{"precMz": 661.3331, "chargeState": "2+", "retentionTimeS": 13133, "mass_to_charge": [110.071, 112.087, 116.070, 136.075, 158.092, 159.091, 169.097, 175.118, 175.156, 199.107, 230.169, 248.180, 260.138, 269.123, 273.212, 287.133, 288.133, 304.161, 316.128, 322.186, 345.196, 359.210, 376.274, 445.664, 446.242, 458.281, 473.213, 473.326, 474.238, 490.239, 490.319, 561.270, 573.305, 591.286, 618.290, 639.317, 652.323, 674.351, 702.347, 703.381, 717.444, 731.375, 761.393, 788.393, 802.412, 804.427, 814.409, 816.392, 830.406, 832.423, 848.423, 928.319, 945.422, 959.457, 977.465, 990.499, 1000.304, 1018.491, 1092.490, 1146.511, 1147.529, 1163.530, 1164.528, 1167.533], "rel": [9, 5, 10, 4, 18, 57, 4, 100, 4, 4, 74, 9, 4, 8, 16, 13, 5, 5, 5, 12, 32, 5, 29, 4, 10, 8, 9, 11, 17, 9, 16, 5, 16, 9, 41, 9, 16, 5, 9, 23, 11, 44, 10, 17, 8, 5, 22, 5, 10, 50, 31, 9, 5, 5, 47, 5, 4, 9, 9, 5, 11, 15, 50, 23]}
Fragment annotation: 175.118 -> y1, 304.161 -> y2, 490.239 -> y3, 591.286 -> y4, 761.393 -> y6, 848.423 -> y7, 977.465 -> y8, 345.196 -> b1, 474.238 -> b2, 561.270 -> b3, 618.290 -> b4, 731.375 -> b5, 832.423 -> b6, 1018.491 -> b7, 158.092 -> y1-NH3, 287.133 -> y2-NH3, 473.213 -> y3-NH3, 830.406 -> y7-H2O, 959.457 -> y8-H2O, 814.409 -> b6-H2O, 446.242 -> a2, 703.381 -> a5, 804.427 -> a6, 990.499 -> a7, 652.323 -> precursor-H2O++, 260.138 -> internal TW-CO, 288.133 -> internal TW, 316.128 -> internal WE, 112.087 -> imm R-NH3, 159.091 -> imm W, 230.169 -> whole tag
Peptide matches:
- [TMT6plex]-DESGLTWER (confidence 99%)
Mods: a TMT 6/10/11-plex tag on the N-terminus
Elemental formula: C54[13C]4H89N14[15N]O20
Precursor error: +0.3 ppm
Share of listed intensity explained: 66%
Bonds covered: 8 of 8
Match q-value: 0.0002
Organism: Chlamydomonas reinhardtii
Observed mass: 1320.652 Da
Order not fixed by the main ion series: none

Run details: Taxonomy: Chlamydomonas reinhardtii. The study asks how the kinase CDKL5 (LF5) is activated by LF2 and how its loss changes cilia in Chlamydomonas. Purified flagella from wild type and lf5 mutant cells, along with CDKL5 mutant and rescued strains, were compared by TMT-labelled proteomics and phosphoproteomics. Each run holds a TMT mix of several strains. The sample: method: TMT 6-plex, Q Exactive Plus. The proteins underwent trypsin digestion. Peptide fragmentation: HCD.